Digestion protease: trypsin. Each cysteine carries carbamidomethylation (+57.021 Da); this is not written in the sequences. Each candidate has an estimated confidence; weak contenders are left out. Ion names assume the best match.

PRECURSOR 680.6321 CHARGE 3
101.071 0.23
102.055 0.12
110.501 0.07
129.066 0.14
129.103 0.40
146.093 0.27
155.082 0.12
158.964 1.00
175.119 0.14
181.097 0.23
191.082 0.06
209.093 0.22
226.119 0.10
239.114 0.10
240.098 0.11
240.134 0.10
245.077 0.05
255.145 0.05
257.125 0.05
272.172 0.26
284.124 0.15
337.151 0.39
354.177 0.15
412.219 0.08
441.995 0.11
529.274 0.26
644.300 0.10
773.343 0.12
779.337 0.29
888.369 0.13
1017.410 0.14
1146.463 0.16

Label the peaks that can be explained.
{"b3-H2O": 337.151, "y13^2+": 779.337, "y2": 272.172, "y4": 529.274, "immonium Q": 101.071, "b2-H2O": 209.093, "y9": 1146.463, "internal PQQ": 354.177, "internal PGE": 284.124, "y1": 175.119, "y8": 1017.410, "y7": 888.369, "y6": 773.343, "a1": 102.055, "internal PG": 155.082, "y5": 644.300, "internal PQ": 226.119, "internal PGEK": 412.219, "y2-NH3": 255.145, "internal QQ": 257.125, "internal ED": 245.077}

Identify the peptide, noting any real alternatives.
EPQQPGEKEEDEDEQPR
Confidence: firm, 99%

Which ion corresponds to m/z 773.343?
m/z 773.343 = y6; the last 6 residues (EDEQPR), charge 1+.

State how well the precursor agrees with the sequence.
Using the theoretical m/z of 680.6311, one obtains an error of +1.4 ppm.